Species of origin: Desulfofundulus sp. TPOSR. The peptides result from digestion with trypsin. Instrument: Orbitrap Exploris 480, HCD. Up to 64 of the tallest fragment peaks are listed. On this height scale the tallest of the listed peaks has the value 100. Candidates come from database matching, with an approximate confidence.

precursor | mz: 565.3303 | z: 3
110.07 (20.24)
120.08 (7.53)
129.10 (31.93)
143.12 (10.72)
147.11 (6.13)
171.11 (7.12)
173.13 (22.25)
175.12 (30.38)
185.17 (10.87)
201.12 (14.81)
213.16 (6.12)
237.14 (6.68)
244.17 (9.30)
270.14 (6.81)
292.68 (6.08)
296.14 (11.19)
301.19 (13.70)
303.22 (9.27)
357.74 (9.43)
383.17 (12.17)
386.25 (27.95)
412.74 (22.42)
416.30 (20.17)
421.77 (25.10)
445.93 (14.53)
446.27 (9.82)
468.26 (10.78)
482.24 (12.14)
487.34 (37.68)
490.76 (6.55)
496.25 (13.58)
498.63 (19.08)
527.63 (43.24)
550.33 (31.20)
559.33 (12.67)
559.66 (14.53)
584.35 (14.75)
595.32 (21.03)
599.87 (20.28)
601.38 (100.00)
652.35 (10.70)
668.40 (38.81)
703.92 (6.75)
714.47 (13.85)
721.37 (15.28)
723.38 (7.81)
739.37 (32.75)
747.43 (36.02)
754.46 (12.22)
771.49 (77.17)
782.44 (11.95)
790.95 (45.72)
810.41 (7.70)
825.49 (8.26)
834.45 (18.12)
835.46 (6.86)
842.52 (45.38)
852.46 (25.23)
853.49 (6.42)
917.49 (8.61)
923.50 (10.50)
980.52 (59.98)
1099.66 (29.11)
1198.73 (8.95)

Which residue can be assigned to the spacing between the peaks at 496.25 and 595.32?
The spacing comes out at 99.07. That corresponds to valine (V), residue mass 99.07.

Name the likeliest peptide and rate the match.
LSSAHVGSLAGLNALKR, probability 99%

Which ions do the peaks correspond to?
imm H (110.07) | internal GL-28 (143.12) | internal GL (171.11) | a2 (173.13) | y1 (175.12) | b2 (201.12) | internal HV (237.14) | y4^2 (244.17) | b3-18 (270.14) | y5-17^2 (292.68) | internal SAH (296.14) | y5^2 (301.19) | y2 (303.22) | y6^2 (357.74) | internal SSAH (383.17) | y7^2 (386.25) | y3 (416.30) | y8^2 (421.77) | a5 (468.26) | y4 (487.34) | b11^2 (490.76) | b5 (496.25) | y15^3 (498.63) | y16^3 (527.63) | y11^2 (550.33) | p-18^3 (559.33) | p-17^3 (559.66) | y5-17 (584.35) | b6 (595.32) | y12^2 (599.87) | y5 (601.38) | y13^2 (668.40) | y14^2 (703.92) | y6 (714.47) | b8-18 (721.37) | b8 (739.37) | y15^2 (747.43) | y7-17 (754.46) | y7 (771.49) | y16-17^2 (782.44) | y16^2 (790.95) | b9-18 (834.45) | y8 (842.52) | b9 (852.46) | b10 (923.50) | b11 (980.52) | y11 (1099.66) | y12 (1198.73)